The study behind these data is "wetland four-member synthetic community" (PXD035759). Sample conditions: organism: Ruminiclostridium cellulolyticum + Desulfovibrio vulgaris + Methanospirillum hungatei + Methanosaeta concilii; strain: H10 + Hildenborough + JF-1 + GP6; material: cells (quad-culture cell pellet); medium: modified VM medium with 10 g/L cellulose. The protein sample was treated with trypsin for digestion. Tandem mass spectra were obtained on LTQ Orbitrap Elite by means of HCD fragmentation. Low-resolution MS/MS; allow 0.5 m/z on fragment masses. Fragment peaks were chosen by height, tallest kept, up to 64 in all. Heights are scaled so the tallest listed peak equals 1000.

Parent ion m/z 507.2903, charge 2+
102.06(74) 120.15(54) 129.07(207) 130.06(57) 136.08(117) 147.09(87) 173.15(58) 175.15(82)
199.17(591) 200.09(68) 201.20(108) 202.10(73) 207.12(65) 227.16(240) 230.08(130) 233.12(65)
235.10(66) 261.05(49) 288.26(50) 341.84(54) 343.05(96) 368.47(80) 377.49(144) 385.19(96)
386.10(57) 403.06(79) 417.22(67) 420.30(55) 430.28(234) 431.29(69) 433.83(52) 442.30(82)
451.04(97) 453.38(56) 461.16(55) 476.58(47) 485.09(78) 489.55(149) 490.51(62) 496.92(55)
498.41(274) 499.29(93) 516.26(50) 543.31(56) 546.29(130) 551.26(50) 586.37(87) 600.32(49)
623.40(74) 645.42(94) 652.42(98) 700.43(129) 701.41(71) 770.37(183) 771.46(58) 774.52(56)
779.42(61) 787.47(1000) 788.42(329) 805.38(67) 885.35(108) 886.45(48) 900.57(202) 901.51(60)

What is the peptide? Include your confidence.
ILSNSNPLR
Match probability: 0.99

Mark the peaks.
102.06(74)[?] 120.15(54)[?] 129.07(207)[?] 130.06(57)[?] 136.08(117)[?] 147.09(87)[?] 173.15(58)[?] 175.15(82)[y1+]
199.17(591)[a2+] 200.09(68)[?] 201.20(108)[?] 202.10(73)[?] 207.12(65)[?] 227.16(240)[b2+] 230.08(130)[?] 233.12(65)[?]
235.10(66)[?] 261.05(49)[?] 288.26(50)[y2+] 341.84(54)[?] 343.05(96)[?] 368.47(80)[?] 377.49(144)[?] 385.19(96)[?]
386.10(57)[?] 403.06(79)[?] 417.22(67)[?] 420.30(55)[?] 430.28(234)[?] 431.29(69)[?] 433.83(52)[?] 442.30(82)[?]
451.04(97)[y8++] 453.38(56)[?] 461.16(55)[?] 476.58(47)[?] 485.09(78)[?] 489.55(149)[?] 490.51(62)[?] 496.92(55)[?]
498.41(274)[precursor-H2O++] 499.29(93)[y4+] 516.26(50)[?] 543.31(56)[?] 546.29(130)[?] 551.26(50)[?] 586.37(87)[y5+] 600.32(49)[?]
623.40(74)[?] 645.42(94)[?] 652.42(98)[?] 700.43(129)[y6+] 701.41(71)[y6+ isotope] 770.37(183)[y7-NH3+] 771.46(58)[y7-NH3+ isotope] 774.52(56)[?]
779.42(61)[?] 787.47(1000)[y7+] 788.42(329)[y7+ isotope] 805.38(67)[?] 885.35(108)[?] 886.45(48)[?] 900.57(202)[y8+] 901.51(60)[y8+ isotope]

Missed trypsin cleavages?
No.